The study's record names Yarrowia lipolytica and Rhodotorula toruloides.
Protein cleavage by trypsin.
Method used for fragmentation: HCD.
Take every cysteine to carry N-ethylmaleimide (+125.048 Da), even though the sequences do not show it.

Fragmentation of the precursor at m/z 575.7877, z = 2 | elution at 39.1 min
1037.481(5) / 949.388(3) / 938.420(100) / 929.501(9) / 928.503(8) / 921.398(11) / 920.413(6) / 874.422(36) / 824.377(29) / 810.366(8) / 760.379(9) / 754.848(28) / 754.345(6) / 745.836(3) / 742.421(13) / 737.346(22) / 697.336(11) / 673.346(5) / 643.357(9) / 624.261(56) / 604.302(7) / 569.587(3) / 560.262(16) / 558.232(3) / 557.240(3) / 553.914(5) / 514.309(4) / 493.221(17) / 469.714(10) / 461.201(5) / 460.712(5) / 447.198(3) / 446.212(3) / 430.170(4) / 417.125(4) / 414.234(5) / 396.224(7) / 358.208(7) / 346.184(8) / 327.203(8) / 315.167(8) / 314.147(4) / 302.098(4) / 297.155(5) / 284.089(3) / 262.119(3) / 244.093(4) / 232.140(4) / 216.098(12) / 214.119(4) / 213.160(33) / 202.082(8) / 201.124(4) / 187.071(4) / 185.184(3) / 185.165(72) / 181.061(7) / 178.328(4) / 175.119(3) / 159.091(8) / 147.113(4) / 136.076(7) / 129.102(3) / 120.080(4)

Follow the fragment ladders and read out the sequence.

The precursor at m/z 575.7877 with charge 2+ has a neutral mass of 1149.561 Da.

y series, C-terminal end first, starting from the mass of water plus a proton (19.018):
y1 175.119: +156.101 = R
y2 232.140: +57.021 = G
y3 346.184: +114.044 = N
y4 493.221: +147.037 = M(+15.99)
y5 624.261: +131.040 = M
y6 737.346: +113.085 = L/I
y7 824.377: +87.031 = S
y8 938.420: +114.043 = N
y9 1037.481: +99.061 = V
Final y -> MH+: 113.09 = L/I

Beginning at a proton (1.007), read the b ions from the N-terminus:
b2 213.160: +212.153 = possibly L/I + V
b3 327.203: +114.043 = N
b4 414.234: +87.031 = S

matched_peptide = LVNSLMM(+15.99)NGR; calculated_mass = 1149.563 Da. The steps do not tell L from I, so the letters chosen there are not shown by the ladders.

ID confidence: 0.98
Marked peaks:
175.119 y1+
185.165 a2+
201.124 internal SL
202.082 internal NS
213.160 b2+
214.119 internal VN
232.140 y2+
297.155 internal NSL-H2O
315.167 internal NSL
327.203 b3+
346.184 y3+
396.224 b4-H2O+
414.234 b4+
460.712 y8-H2O++
461.201 y8-NH3++
469.714 y8++
493.221 y4+
560.262 y5-CH4SO+
624.261 y5+
673.346 y6-CH4SO+
737.346 y6+
760.379 y7-CH4SO+
824.377 y7+
874.422 y8-CH4SO+
920.413 y8-H2O+
921.398 y8-NH3+
938.420 y8+
1037.481 y9+